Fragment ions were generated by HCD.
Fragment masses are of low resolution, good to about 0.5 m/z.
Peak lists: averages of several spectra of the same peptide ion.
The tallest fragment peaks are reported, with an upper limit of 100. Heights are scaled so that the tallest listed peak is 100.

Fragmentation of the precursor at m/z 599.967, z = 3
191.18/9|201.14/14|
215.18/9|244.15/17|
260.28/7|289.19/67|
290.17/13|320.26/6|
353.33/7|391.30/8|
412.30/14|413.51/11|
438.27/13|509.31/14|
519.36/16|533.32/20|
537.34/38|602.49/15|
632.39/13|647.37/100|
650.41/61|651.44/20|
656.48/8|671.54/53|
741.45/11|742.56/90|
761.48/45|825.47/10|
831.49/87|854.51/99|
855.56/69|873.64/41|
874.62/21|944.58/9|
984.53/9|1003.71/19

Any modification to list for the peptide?
No modification to report.

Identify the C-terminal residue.
Arginine (R).

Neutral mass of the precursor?
Using (m/z − 1.00728) × 3, the mass is 1796.879 Da.

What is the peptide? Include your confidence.
EHAAGALFGLALNEDNR
Reliability: 99%

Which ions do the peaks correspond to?
289.19 = y2+; 533.32 = y4+; 647.37 = y5+; 831.49 = y7+; 944.58 = y8+; 537.34 = b6+; 650.41 = b7+; 854.51 = b9+; 984.53 = y9-NH3+; 320.26 = b3-H2O+; 391.30 = b4-H2O+; 519.36 = b6-H2O+; 260.28 = b6-H2O++; 632.39 = b7-H2O+; 438.27 = a5+; 509.31 = a6+; 651.44 = b7+ 13C; 855.56 = b9+ 13C

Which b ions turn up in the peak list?
b6, b7 and b9.

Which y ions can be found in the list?
y2, y4, y5, y7 and y8.

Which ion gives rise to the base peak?
The ion at m/z 647.37 is y5+, corresponding to the last 5 residues (NEDNR), charge 1+.